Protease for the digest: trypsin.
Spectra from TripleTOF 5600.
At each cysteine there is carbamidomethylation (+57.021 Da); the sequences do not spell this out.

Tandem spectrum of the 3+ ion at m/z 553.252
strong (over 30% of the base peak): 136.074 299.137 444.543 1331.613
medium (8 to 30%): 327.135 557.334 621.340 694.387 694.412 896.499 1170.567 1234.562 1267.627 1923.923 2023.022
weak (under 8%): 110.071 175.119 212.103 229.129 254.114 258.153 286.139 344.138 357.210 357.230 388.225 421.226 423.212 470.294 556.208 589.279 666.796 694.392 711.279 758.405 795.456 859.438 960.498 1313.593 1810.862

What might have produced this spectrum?
YYPGGCTTHSIVM[Oxidation]R, 99%

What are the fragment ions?
175.119,y1
421.226,y3
621.340,y5
758.405,y6
859.438,y7
960.498,y8
589.279,y10²⁺
1234.562,y11
1331.613,y12
444.543,y12³⁺
327.135,b2
896.499,y8-CH4SO
1170.567,y11-CH4SO
1267.627,y12-CH4SO
1313.593,y12-H2O
299.137,a2
212.103,int PGG
110.071,immonium H
136.074,immonium Y